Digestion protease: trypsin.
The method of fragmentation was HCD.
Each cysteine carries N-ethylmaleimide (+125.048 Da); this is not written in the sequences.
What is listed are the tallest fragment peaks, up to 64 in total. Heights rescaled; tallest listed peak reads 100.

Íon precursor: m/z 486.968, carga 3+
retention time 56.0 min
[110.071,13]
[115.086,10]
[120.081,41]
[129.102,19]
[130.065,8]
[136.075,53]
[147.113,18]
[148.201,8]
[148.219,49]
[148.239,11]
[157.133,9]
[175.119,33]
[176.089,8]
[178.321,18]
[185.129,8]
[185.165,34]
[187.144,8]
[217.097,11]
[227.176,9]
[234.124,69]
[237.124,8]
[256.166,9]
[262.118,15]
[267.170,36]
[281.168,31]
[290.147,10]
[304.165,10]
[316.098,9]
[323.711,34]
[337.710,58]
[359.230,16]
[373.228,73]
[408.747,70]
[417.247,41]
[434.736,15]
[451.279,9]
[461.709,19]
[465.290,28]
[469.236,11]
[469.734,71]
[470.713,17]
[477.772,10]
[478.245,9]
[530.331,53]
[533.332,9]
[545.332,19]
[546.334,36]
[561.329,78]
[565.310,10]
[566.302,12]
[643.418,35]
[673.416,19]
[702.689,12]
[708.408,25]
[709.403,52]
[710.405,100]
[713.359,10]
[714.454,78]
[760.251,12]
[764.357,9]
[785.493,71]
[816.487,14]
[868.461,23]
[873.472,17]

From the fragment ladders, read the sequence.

The precursor sits at m/z 486.968 with charge 3+, so the neutral mass is 1457.882 Da.

The y series is read from the C-terminus and starts from water plus a proton (19.018):
y1 175.119: +156.101 = R
y2 304.165: +129.046 = E
y3 417.247: +113.082 = L/I
y4 530.331: +113.084 = L/I
y5 643.418: +113.087 = L/I
y6 714.454: +71.036 = A
y7 785.493: +71.039 = A
Taking the last y ion from MH+ leaves 673.40 = a gap that this step does not resolve

b ladder from the N-terminus, baseline proton = 1.007:
b? 561.329: +560.322 = a gap that this step does not resolve
b? 816.487: +255.158 = tentatively R + V, order unknown

Across the two ladders, b 561.329 to the complement of y 785.493: 113.07 = L/I

What the steps support is <gap 560.322>LAALLLER; they leave the rest open. L is written for L/I.

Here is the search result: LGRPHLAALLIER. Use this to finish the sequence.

LGRPH weighs 560.318, for the gap of 560.322.
Calculated mass 1457.883 Da; observed 1457.882 Da.

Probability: 99%
Peaks accounted for: y1 175.119 | y2 304.165 | y3 417.247 | y4 530.331 | y5 643.418 | y6 714.454 | y7 785.493 | y12++ 673.416 | b5 561.329 | b5++ 281.168 | b6++ 337.710 | b7++ 373.228 | b8 816.487 | b8++ 408.747 | b9++ 465.290 | a5 533.332 | internal LA-CO 157.133 | internal LA 185.129 | internal LL 227.176 | internal LAA 256.166 | Imm-H 110.071